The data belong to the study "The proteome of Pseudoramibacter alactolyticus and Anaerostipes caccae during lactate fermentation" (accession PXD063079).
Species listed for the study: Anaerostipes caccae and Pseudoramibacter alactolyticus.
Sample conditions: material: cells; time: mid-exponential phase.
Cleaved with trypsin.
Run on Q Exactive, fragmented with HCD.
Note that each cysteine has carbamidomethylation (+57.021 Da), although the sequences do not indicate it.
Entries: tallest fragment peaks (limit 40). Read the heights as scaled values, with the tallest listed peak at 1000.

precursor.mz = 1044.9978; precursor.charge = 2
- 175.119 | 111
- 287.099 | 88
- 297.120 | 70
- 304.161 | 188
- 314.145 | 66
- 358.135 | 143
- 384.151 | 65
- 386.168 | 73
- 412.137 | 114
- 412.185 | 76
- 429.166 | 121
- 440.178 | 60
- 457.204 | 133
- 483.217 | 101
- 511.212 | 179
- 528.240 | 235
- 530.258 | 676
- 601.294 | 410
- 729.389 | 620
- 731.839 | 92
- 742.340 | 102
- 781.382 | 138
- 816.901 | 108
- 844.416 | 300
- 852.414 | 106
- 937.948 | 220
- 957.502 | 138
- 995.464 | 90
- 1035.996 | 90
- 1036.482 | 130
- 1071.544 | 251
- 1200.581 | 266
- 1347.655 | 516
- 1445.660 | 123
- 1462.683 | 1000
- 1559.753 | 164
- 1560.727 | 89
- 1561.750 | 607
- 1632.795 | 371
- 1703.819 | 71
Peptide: VDGNAAVDFENIDKAPEER
Reliability: 99%
Theoretical neutral mass: 2087.9760 Da
Precursor error: +2.4 ppm
Matched intensity: 91%
Protein: Elongation factor Tu (tuf, B0MHF0)
Protein positions: 40-58
Taxon: Anaerostipes caccae
Annotated peaks: 175.119 = y1, 304.161 = y2, 530.258 = y4, 601.294 = y5, 729.389 = y6, 844.416 = y7, 957.502 = y8, 1071.544 = y9, 1200.581 = y10, 1347.655 = y11, 1462.683 = y12, 731.839 = y12²⁺, 1561.750 = y13, 781.382 = y13²⁺, 1632.795 = y14, 816.901 = y14²⁺, 1703.819 = y15, 852.414 = y15²⁺, 937.948 = y17²⁺, 995.464 = y18²⁺, 386.168 = b4, 457.204 = b5, 528.240 = b6, 742.340 = b8, 1445.660 = y12-NH3, 440.178 = b5-NH3, 511.212 = b6-NH3, 1035.996 = precursor-H2O²⁺, 1036.482 = precursor-NH3²⁺, 287.099 = int(DGN), 314.145 = int(GNAA), 358.135 = int(DGNA)